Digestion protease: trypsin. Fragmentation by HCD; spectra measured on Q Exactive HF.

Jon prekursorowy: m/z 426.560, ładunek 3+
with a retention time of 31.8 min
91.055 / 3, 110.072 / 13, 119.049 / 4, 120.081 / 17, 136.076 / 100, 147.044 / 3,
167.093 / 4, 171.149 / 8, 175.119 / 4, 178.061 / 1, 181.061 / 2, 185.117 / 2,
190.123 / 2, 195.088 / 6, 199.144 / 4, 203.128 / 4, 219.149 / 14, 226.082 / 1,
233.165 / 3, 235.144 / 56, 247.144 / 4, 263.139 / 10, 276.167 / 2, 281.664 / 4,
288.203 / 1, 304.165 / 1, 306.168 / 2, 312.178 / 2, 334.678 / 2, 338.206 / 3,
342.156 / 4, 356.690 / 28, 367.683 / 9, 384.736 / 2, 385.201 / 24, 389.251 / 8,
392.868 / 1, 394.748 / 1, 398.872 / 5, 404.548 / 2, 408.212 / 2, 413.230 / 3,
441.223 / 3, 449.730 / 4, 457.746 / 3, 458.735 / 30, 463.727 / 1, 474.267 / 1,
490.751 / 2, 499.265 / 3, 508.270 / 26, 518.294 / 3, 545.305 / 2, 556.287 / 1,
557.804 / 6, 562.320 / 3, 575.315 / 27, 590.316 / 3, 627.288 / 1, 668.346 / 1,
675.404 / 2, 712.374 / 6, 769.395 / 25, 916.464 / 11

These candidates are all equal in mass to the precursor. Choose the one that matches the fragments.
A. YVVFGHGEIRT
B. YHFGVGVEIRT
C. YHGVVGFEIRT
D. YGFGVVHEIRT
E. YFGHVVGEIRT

Result: A, YVVFGHGEIRT. Matched b and y ions: 13 for A, 4 for B, 5 for C, 4 for D and 5 for E.

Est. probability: 99%
Peak assignments: 110.072 immonium H; 120.081 immonium F; 136.076 immonium Y; 167.093 GH-CO internal; 171.149 VV-CO internal; 195.088 GH internal; 199.144 VV internal; 219.149 VF-CO internal; 235.144 a2; 247.144 VF internal; 263.139 b2; 276.167 y2; 304.165 VFG internal; 342.156 FGH internal; 356.690 y6^2; 385.201 y7^2; 389.251 y3; 441.223 VFGH internal; 449.730 y8-H2O^2; 458.735 y8^2; 499.265 y9-H2O^2; 508.270 y9^2; 518.294 y4; 557.804 y10^2; 575.315 y5; 712.374 y6; 769.395 y7; 916.464 y8